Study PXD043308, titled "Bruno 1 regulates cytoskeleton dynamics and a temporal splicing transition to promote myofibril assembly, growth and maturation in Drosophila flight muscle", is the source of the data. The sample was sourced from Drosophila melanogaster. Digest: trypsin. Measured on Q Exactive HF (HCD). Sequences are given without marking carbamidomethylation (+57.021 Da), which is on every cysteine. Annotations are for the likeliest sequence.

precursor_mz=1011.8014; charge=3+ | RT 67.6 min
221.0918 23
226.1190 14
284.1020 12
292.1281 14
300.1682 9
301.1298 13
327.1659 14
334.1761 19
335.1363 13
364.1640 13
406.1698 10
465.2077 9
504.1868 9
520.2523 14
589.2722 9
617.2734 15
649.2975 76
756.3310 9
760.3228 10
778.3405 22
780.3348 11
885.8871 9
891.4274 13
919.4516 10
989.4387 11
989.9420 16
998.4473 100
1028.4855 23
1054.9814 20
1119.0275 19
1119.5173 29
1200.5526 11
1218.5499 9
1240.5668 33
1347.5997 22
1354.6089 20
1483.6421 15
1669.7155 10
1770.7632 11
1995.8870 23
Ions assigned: 364.1640 y3, 465.2077 y4, 649.2975 y6, 778.3405 y7, 891.4274 y8, 1028.4855 y9, 1240.5668 y11, 1354.6089 y12, 1483.6421 y13, 1669.7155 y14, 1770.7632 y15, 885.8871 y15++, 1995.8870 y17, 998.4473 y17++, 1054.9814 y18++, 1119.0275 y20++, 1200.5526 y21++, 221.0918 b2, 334.1761 b3, 520.2523 b4, 760.3228 y7-H2O, 989.4387 y17-H2O++, 989.9420 y17-NH3++, 617.2734 b5-NH3, 780.3348 b6-NH3, 1119.5173 b19-H2O++, 226.1190 PQ internal, 292.1281 YGA internal, 300.1682 IW internal, 301.1298 WN internal, 327.1659 PQT internal, 335.1363 NYG internal, 406.1698 NYGA internal, 756.3310 PQTWEN internal
Assignment: GYIWNYGALPQTWENPDHIEPSTGCK
Reliability: 99%
Modifications: only the fixed ones; Calculated mass: 3032.3763 Da; Mass error: +2.0 ppm; Bond coverage: 18 of 25; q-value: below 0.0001; Measured neutral mass: 3032.382 Da; Order not fixed by the main ion series: G1-Y2, G7-A8, P10-Q11, P16-D17, P21-S22, G24-K26